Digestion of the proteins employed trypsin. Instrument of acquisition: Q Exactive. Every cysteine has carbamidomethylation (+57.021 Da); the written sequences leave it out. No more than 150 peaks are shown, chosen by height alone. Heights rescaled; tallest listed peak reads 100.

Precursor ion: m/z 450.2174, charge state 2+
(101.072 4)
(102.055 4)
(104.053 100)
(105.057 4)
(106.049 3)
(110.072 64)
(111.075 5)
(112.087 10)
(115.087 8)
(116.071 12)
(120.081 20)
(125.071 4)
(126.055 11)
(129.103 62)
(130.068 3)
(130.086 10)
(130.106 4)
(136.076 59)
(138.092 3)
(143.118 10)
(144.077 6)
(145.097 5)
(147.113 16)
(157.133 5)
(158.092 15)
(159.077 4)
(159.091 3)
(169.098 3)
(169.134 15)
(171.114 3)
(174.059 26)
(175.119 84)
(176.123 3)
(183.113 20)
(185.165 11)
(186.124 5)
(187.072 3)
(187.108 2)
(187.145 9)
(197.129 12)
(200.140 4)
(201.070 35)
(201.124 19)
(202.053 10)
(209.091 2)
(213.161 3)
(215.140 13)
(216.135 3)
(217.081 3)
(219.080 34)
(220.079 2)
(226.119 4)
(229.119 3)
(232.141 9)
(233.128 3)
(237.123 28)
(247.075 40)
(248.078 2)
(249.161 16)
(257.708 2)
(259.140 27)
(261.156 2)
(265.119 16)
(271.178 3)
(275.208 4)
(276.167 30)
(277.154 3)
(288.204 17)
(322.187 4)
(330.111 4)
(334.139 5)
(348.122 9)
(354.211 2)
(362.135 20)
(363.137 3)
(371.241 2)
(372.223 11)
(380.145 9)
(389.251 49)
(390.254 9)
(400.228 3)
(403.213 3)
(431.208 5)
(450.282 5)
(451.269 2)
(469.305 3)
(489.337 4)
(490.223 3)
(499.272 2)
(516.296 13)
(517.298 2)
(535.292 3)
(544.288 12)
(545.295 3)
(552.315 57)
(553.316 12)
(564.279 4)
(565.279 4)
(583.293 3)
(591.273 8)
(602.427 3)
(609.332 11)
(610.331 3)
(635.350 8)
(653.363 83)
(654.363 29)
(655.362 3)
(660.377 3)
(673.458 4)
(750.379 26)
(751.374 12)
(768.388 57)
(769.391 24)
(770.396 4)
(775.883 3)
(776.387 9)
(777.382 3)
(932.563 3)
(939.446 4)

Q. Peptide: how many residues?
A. 7 residues long.

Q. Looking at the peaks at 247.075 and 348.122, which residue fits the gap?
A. Spacing 101.047 -> threonine (T), residue mass 101.048.

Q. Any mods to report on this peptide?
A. No modification to report.

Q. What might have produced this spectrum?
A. MDTYITR (high)

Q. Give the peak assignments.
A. 104.053: imm. M, 105.057: imm. M iso1, 112.087: imm. R-NH3, 136.076: imm. Y, 158.092: y1-NH3, 175.119: y1, 176.123: y1 iso1, 187.145: internal IT-CO, 197.129: internal IT-H2O, 215.140: internal IT, 217.081: internal DT, 219.080: a2, 237.123: internal TY-CO, 247.075: b2, 248.078: b2 iso1, 249.161: internal YI-CO, 259.140: y2-NH3, 265.119: internal TY, 276.167: y2, 277.154: internal YI, 330.111: b3-H2O, 348.122: b3, 362.135: internal DTY-H2O, 363.137: internal DTY-H2O iso1, 371.241: y3-H2O, 372.223: y3-NH3, 380.145: internal DTY, 389.251: y3, 390.254: y3 iso1, 535.292: y4-NH3, 552.315: y4, 553.316: y4 iso1, 635.350: y5-H2O, 653.363: y5, 654.363: y5 iso1, 655.362: y5 iso2, 750.379: y6-H2O, 768.388: y6, 769.391: y6 iso1, 770.396: y6 iso2

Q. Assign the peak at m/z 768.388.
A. m/z 768.388 is labelled y6, which refers to the last 6 residues (DTYITR), charge 1+.